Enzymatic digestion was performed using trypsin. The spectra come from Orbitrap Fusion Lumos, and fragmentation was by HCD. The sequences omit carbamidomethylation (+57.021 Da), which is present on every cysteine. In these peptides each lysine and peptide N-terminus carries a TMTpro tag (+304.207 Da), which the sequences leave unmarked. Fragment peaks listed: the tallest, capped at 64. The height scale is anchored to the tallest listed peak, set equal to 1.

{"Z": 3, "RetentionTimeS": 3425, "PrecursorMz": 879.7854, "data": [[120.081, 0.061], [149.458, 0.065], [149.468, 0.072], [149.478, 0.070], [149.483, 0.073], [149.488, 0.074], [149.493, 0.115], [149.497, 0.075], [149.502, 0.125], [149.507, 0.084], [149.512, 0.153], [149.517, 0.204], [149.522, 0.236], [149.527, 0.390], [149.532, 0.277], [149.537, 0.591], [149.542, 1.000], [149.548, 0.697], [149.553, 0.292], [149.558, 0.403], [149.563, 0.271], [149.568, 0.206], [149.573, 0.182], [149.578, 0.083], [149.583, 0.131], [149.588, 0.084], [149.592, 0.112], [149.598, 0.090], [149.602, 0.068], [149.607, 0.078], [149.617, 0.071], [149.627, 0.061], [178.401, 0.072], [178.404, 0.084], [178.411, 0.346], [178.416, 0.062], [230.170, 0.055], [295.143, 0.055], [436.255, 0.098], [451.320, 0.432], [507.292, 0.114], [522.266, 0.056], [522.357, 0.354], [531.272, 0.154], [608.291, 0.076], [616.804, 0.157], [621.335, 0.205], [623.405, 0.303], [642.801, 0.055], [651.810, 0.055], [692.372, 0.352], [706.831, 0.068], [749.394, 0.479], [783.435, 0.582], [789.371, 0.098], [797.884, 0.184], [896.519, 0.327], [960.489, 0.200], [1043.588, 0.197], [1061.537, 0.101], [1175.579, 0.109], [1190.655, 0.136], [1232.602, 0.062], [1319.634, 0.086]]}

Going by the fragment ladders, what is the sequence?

The precursor appears at m/z 879.7854 with charge 3+; its neutral mass is 2636.334 Da.

y ladder, read from the C-terminal end, beginning with water plus a proton (19.018):
y1 451.320: +432.302 = K(+304.21)
y2 522.357: +71.037 = A
y3 623.405: +101.048 = T
y4 783.435: +160.030 = C(+57.02)
y5 896.519: +113.084 = L/I
y6 1043.588: +147.069 = F
y7 1190.655: +147.067 = F
Subtract the last y ion from the whole peptide (MH+): 1446.69 = an unread stretch

Starting from a proton (1.007), the b series reads from the N-terminus:
b1 436.255: +435.248 = M with the terminal +304.21
b2 507.292: +71.037 = A
b3 621.335: +114.043 = N
b4 692.372: +71.037 = A
b5 749.394: +57.022 = G
b7 960.489: +211.095 = a gap (could be N + P, in either order)
b8 1061.537: +101.048 = T
b9 1175.579: +114.042 = N
b10 1232.602: +57.023 = G
b11 1319.634: +87.032 = S

Given the precursor mass, the b ion at 1319.634 and the y ion at 1190.655 break bonds that are 128.06 apart: Q

The steps fix MANAG[211.095 Da]TNGSQFFLCTAK, where a mass stands for residues that they leave open. Each L may be isoleucine.

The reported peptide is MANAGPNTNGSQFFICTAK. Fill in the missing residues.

Gap 211.095 -> PN (211.096)
Its calculated mass is 2636.334 Da, and the precursor gives 2636.334.

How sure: 99%
Identified fragments:
* 783.435 = y4
* 749.394 = b5
* 451.320 = y1
* 522.357 = y2
* 692.372 = b4
* 896.519 = y5
* 623.405 = y3
* 621.335 = b3
* 960.489 = b7
* 1043.588 = y6
* 1190.655 = y7
* 507.292 = b2
* 1175.579 = b9
* 1061.537 = b8
* 436.255 = b1
* 1319.634 = b11
* 1232.602 = b10
* 120.081 = immonium F